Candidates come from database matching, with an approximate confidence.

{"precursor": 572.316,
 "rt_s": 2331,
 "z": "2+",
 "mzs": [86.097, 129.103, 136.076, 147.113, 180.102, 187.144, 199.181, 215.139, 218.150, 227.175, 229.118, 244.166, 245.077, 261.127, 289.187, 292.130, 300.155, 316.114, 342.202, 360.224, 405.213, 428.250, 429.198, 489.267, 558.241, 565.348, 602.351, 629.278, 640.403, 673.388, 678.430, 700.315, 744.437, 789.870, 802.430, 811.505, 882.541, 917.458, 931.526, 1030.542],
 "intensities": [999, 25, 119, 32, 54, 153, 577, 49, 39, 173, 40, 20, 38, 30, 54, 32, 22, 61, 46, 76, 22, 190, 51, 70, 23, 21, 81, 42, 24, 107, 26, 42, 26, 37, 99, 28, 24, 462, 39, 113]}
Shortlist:
  ILDEALEAAAK, almost certain
PTMs: none
Elemental formula: C50H86N12O18
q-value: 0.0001
Taxon: Synechocystis sp.
Explained peaks:
  147.113 y1
  218.150 y2
  289.187 y3
  360.224 y4
  489.267 y5
  602.351 y6
  673.388 y7
  802.430 y8
  917.458 y9
  1030.542 y10
  227.175 b2
  342.202 b3
  129.103 y1-18
  199.181 a2
  229.118 internal-LD
  245.077 internal-DE
  316.114 internal-DEA
  429.198 internal-LDEA
  86.097 imm(L/I)

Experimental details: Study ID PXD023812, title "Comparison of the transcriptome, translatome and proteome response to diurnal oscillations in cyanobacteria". Sample organism: Synechocystis sp. PCC 6803 substr. GT-I. The sample: strain: PCC 6803 substrain GT-I; material: cells; medium: BG-11; setting: turbidostat photobioreactor, artificial day-night light regime, 7% CO2. Proteins were cut into peptides with trypsin. Spectra were acquired by HCD fragmentation; the instrument was Q Exactive HF.